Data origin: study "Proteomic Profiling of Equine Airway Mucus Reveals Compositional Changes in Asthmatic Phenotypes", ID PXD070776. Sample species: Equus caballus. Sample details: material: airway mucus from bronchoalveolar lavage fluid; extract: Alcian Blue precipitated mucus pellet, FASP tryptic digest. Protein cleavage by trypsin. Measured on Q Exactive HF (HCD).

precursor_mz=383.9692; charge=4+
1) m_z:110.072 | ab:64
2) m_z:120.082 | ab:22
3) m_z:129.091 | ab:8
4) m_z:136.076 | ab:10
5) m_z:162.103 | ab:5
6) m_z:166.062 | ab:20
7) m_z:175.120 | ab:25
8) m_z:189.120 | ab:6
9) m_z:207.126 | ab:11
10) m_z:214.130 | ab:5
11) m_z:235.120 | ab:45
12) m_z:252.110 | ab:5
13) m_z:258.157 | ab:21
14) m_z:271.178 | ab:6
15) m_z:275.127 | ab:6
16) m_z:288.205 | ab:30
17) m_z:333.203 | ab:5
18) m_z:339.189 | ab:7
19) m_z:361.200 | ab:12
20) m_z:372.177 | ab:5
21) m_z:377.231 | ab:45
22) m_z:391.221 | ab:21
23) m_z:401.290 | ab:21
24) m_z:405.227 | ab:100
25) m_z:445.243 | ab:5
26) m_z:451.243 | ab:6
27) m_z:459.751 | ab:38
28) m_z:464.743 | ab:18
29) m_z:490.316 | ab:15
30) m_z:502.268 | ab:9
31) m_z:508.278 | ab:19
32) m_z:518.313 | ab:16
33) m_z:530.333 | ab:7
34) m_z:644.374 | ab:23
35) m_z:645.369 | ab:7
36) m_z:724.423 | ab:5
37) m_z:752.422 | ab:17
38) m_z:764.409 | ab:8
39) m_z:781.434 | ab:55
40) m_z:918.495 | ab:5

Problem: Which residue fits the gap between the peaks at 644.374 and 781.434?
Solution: Measured gap 137.060 versus residue mass 137.059: a match to histidine (H).

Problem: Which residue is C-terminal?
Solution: Arginine, i.e. R.

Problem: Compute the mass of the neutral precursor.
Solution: In daltons, 1531.848, from (m/z − 1.00728) × 4.

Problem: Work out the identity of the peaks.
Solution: y1 +R (175.120) | y2 +L (288.205) | y3 +L (401.290) | y4 +E (530.333) | y5 +N (644.374) | y6 +H (781.434) | y6^2 (391.221) | y7 +H (918.495) | y7^2 (459.751) | y8^2 +P (508.278) | y8^3 (339.189) | b2 +RT (258.157) | b3 +F (405.227) | b4 +L (518.313) | b6 +PH (752.422) | b7^2 +H (445.243) | b8^2 +N (502.268) | y2-NH3 (271.178) | y6-NH3 (764.409) | y7-NH3^2 (451.243) | a3 (377.231) | a4 (490.316) | int(PH-CO) (207.126) | int(PH) (235.120) | int(HN) (252.110) | int(HH) (275.127) | int(PHH) (372.177) | imm(H) (110.072) | imm(F) (120.082)

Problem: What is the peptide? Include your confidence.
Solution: RTFLPHHNELLR
P(correct): 0.99